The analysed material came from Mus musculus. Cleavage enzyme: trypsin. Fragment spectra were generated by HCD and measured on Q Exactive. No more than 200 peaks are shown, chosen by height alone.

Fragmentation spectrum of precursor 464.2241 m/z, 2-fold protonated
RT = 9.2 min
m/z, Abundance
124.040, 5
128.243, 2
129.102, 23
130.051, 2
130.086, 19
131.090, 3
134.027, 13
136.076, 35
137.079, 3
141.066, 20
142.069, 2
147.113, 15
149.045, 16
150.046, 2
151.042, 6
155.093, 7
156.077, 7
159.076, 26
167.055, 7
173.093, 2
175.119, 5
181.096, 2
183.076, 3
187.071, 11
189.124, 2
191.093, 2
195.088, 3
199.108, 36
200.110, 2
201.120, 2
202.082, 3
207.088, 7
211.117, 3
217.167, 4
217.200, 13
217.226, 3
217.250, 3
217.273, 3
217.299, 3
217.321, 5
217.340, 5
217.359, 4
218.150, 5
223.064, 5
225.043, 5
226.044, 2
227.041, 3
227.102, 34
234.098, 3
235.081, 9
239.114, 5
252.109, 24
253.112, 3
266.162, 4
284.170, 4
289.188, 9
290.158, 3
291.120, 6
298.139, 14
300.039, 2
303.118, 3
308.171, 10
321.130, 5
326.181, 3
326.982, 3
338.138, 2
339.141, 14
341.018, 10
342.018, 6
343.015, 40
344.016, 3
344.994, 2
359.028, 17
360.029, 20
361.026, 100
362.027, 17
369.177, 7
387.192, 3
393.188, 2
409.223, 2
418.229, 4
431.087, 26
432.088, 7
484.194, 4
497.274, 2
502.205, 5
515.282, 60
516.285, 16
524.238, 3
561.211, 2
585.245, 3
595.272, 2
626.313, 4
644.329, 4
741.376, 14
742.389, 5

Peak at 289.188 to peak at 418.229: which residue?
Delta = 129.041; match: glutamate (E) (residue mass 129.043).

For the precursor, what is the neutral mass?
Result 926.434 Da; calc: (m/z − 1.00728) × 2.

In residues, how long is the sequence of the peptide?
Residue count: 9.

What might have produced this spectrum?
GEPEPEAAK - very high

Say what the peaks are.
515.28 = y(5) | 159.08 = a(2) | 129.10 = y(1)-H2O | 130.09 = y(1)-NH3 | 516.29 = y(5)+i | 147.11 = y(1) | 741.38 = y(7) | 298.14 = PEA internal | 187.07 = b(2) | 289.19 = y(3) | 369.18 = PEAA internal | 218.15 = y(2) | 644.33 = y(6) | 626.31 = y(6)-H2O | 418.23 = y(4) | 131.09 = y(1)-NH3+i | 524.24 = PEPEA internal | 497.27 = y(5)-H2O | 595.27 = PEPEAA internal

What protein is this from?
Germ cell nuclear acidic protein (Gcna, A0A1D9BZF0), residues 343 to 351.

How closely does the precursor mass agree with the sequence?
theoretical_mz=464.2245; error=-0.9 ppm.